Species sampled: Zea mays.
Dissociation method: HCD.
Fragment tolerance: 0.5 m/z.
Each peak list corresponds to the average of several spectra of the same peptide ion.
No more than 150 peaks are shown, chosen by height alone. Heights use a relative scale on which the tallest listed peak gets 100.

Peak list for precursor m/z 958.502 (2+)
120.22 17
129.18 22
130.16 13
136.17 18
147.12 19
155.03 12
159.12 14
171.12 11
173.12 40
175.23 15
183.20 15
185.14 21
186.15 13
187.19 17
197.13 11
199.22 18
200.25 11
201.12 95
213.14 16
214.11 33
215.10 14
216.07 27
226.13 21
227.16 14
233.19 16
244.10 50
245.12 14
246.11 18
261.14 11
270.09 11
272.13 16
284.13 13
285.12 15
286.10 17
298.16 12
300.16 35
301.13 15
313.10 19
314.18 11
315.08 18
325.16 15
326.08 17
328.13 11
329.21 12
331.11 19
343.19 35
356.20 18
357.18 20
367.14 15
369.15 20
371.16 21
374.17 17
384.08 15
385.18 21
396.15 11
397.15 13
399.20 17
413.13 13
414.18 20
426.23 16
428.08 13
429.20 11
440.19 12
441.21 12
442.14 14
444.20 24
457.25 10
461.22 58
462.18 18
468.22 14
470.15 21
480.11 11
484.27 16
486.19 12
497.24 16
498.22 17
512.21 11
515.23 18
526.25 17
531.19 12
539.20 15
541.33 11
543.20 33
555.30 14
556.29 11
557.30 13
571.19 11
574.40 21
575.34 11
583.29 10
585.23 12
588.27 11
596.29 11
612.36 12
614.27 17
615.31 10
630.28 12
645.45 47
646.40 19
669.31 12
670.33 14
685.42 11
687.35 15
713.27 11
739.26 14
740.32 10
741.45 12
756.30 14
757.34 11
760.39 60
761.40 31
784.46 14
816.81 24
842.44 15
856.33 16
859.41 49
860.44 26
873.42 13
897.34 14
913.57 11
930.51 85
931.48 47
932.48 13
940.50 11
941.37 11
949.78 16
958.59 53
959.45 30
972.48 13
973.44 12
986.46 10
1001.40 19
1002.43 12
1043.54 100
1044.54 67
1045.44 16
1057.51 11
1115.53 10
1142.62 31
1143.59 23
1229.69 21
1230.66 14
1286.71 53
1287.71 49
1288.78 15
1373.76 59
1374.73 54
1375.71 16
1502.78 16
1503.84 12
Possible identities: {"AEVNESGSVLAVDALSQVK": "99%"}
Mods: none
Formula: C81H138N22O31
Calculated mass: 1914.9898 Da
Backbone bonds with an ion: 17 of 18
Labelled peaks: 147.12 is y1; 246.11 is y2; 374.17 is y3; 461.22 is y4; 574.40 is y5; 645.45 is y6; 760.39 is y7; 859.41 is y8; 930.51 is y9; 1043.54 is y10; 1142.62 is y11; 1229.69 is y12; 1286.71 is y13; 1373.76 is y14; 1502.78 is y15; 201.12 is b2; 300.16 is b3; 414.18 is b4; 543.20 is b5; 630.28 is b6; 873.42 is b9; 986.46 is b10; 1057.51 is b11; 356.20 is y3-18; 357.18 is y3-17; 444.20 is y4-17; 557.30 is y5-17; 842.44 is y8-17; 396.15 is b4-18; 397.15 is b4-17; 526.25 is b5-17; 669.31 is b7-18; 670.33 is b7-17; 756.30 is b8-18; 856.33 is b9-17; 173.12 is a2; 272.13 is a3; 515.23 is a5; 687.35 is b7 or y14^2+; 462.18 is y4 isotope; 575.34 is y5 isotope; 646.40 is y6 isotope; 761.40 is y7 isotope; 860.44 is y8 isotope; 931.48 is y9 isotope; 1044.54 is y10 isotope; 1143.59 is y11 isotope; 1230.66 is y12 isotope; 1287.71 is y13 isotope; 1374.73 is y14 isotope; 1503.84 is y15 isotope